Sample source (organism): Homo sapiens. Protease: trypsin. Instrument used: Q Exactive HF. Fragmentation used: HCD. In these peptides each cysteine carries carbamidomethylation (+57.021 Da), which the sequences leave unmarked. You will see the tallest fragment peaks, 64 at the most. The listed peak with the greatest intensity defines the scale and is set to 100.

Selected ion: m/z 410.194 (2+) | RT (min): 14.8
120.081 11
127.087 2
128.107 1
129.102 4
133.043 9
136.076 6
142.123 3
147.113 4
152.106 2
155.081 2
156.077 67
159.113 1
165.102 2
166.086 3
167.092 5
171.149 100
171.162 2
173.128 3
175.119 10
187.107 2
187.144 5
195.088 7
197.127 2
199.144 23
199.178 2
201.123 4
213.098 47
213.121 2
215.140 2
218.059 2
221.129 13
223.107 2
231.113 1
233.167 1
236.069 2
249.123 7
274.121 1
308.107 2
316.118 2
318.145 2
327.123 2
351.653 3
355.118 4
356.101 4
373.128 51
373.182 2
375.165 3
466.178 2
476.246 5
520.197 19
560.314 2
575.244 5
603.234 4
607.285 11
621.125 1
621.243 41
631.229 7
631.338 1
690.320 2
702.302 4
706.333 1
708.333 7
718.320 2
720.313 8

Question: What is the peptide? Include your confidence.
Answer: VVTFCGH
Match probability: 99%

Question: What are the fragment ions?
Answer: 120.081 [imm. F] | 133.043 [imm. C(cam)] | 156.077 [y1] | 171.149 [a2] | 173.128 [int(VT-CO)] | 195.088 [y2-H2O] | 199.144 [b2] | 201.123 [int(VT)] | 213.098 [y2] | 218.059 [int(CG)] | 221.129 [int(TF-CO)] | 231.113 [int(TF-H2O)] | 249.123 [int(TF)] | 308.107 [int(FC)] | 351.653 [y6-H2O++] | 355.118 [y3-H2O] | 373.128 [y3] | 466.178 [int(TFCG)] | 520.197 [y4] | 603.234 [y5-H2O] | 607.285 [b5] | 621.243 [y5] | 702.302 [y6-H2O] | 720.313 [y6]